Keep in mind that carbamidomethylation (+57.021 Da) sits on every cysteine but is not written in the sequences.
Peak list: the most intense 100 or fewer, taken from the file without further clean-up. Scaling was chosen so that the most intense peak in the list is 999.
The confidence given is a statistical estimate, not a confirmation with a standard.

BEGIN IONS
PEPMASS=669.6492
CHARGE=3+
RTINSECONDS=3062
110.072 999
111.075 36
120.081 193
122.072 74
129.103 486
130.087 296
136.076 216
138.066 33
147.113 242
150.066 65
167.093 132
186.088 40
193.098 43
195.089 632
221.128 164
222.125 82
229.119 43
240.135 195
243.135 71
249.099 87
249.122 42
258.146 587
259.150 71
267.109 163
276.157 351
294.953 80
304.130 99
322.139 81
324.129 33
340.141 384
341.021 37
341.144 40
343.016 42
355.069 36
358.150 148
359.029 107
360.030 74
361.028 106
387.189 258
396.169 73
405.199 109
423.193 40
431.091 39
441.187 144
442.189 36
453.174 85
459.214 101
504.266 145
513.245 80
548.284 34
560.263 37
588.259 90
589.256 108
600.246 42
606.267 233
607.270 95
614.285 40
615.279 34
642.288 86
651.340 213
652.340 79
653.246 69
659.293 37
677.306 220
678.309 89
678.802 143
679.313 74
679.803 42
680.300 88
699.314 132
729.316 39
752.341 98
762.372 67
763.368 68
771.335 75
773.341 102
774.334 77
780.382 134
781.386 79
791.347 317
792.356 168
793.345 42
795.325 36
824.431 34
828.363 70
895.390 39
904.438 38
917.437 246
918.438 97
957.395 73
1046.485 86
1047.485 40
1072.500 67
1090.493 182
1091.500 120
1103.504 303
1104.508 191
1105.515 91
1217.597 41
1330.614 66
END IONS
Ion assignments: y(1) = 147.11, y(2) = 276.16, y(3) = 405.20, y(4) = 504.27, y(5) = 651.34, y(6) = 780.38, y(7) = 917.44, y(7)(2+) = 459.21, y(8) = 1046.49, y(9) = 1103.50, y(11) = 1330.61, b(2) = 195.09, b(3) = 358.15, b(5) = 606.27, b(6) = 677.31, b(7) = 791.35, b(8) = 904.44, b(10) = 1090.49, b(11)(2+) = 614.29, b(12)(2+) = 678.80, b(13)(2+) = 752.34, y(1)-18 = 129.10, y(1)-17 = 130.09, y(2)-18 = 258.15, y(3)-18 = 387.19, y(6)-18 = 762.37, b(3)-18 = 340.14, b(4)-18 = 441.19, b(5)-18 = 588.26, b(6)-18 = 659.29, b(7)-18 = 773.34, b(7)-17 = 774.33, b(10)-18 = 1072.50, b(14)-17(2+) = 793.35, a(2) = 167.09, int(AN) = 186.09, int(TF-28) = 221.13, int(VE) = 229.12, int(EH-18) = 249.10, int(TF) = 249.12, int(EH) = 267.11, int(GYT-18) = 304.13, int(GYT) = 322.14, int(GEH) = 324.13, int(GEHE) = 453.17, int(HEFV) = 513.25, imm(H) = 110.07, imm(F) = 120.08, imm(Y) = 136.08, imm(H) M+1 = 111.08, y(2)-18 M+1 = 259.15, b(3)-18 M+1 = 341.14, b(4)-18 M+1 = 442.19, b(5) M+1 = 607.27, y(5) M+1 = 652.34, b(6) M+1 = 678.31, b(6) M+2 = 679.31, y(6) M+1 = 781.39, b(7) M+1 = 792.36, y(7) M+1 = 918.44, y(8) M+1 = 1047.49, b(10) M+1 = 1091.50, y(9) M+1 = 1104.51, y(9) M+2 = 1105.52
Hits: {"HGYTFANLGEHEFVEEK": "very high, 99%"}
Modifications: none | Calculated mass: 2005.9170 Da | Explained intensity: 82% | Backbone bonds with an ion: 14 of 16 | Species: Homo sapiens | Measured neutral mass: 2005.926 Da | Residues whose order the peaks leave open: H1-G2, T4-F5

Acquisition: Sample: Homo sapiens. Fragmentation technique: HCD.